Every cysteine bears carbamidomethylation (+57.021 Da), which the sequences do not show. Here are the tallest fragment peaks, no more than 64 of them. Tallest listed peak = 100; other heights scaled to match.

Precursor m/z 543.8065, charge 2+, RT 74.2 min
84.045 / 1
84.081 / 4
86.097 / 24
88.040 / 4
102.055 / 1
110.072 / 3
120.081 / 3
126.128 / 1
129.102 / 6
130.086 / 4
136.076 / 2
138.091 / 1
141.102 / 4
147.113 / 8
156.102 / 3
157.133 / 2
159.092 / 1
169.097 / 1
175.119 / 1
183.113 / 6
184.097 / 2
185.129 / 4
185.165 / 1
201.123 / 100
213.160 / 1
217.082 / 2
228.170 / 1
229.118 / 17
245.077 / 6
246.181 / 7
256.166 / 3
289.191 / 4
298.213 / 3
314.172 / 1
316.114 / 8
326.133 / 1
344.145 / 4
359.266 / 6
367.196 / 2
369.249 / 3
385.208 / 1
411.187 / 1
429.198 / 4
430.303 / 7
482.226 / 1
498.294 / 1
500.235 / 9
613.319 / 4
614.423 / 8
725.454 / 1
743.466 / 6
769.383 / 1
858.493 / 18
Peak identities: 201.123 a2+, 86.097 immonium L/I, 858.493 y8+, 229.118 b2+, 147.113 y1+, 614.423 y6+, 316.114 internal DEA, 246.181 y2+, 430.303 y4+, 245.077 internal DE, 359.266 y3+, 743.466 y7+, 129.102 y1-H2O+, 88.040 a1+, 130.086 y1-NH3+, 84.081 immonium K-NH3, 344.145 b3+, 185.129 internal AL, 429.198 internal LDEA, 298.213 internal LAL, 256.166 internal ALA, 369.249 internal ALAL, 217.082 internal DE-CO, 157.133 internal AL-CO, 385.208 internal EALA, 185.165 internal LV-CO, 314.172 internal EAL, 84.045 immonium E-H2O, 725.454 y7-H2O+, 102.055 immonium E, 228.170 y2-H2O+, 326.133 b3-H2O+, 213.160 internal LV
Rank 1: DLDEALALVK (confident)
Mods: none
Molecular formula: C48H83N11O17
Explained intensity: 84%
Cleavages seen: 7 of 9
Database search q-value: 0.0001
Organism: Myxococcus xanthus
Precursor neutral mass: 1085.598 Da

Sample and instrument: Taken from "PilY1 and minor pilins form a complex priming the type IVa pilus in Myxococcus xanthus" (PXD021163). The sample was prepared from Myxococcus xanthus DK 1622. The sample: strain: DK1622 derivative. Cleaved with trypsin. Instrument for these spectra: Q Exactive.